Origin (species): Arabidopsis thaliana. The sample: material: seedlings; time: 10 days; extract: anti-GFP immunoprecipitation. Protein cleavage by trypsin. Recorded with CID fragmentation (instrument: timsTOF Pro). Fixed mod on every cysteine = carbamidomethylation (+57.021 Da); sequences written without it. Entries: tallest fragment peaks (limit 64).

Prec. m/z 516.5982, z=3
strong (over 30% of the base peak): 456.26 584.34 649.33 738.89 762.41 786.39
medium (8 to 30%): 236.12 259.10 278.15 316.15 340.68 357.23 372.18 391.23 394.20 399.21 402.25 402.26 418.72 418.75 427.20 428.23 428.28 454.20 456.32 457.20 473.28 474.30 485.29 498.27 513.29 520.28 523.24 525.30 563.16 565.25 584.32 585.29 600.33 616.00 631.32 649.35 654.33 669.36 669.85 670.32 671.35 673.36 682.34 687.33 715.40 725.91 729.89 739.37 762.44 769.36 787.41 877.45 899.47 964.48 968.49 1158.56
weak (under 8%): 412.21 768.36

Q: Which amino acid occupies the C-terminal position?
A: K = lysine.

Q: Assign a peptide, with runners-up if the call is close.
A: ADRIQSDLEELMK
Match probability: 99%

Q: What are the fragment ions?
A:
  278.15 y(2)
  316.15 SDL internal
  391.23 y(3)
  456.26 b(4)
  485.29 RIQS internal
  513.29 DRIQ internal
  520.28 y(4)
  584.32 b(5)
  631.32 y(5)-18
  649.33 y(5)
  654.33 b(6)-17
  671.35 b(6)
  729.89 y(12)-18(2+)
  738.89 y(12)(2+)
  762.41 y(6)
  768.36 b(7)-18
  769.36 b(7)-17
  786.39 b(7)
  877.45 y(7)
  899.47 b(8)
  964.48 y(8)

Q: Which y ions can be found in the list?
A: y2, y3, y4, y5, y6, y7, y8 and y12.

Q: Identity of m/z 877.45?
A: m/z: 877.45 | Ion: y(7) | Description: the last 7 residues (DLEELMK), charge 1+

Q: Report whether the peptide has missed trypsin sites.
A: Uncut after R3; total 1.

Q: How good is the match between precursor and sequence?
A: Theoretical m/z 516.5960; mass error +4.3 ppm.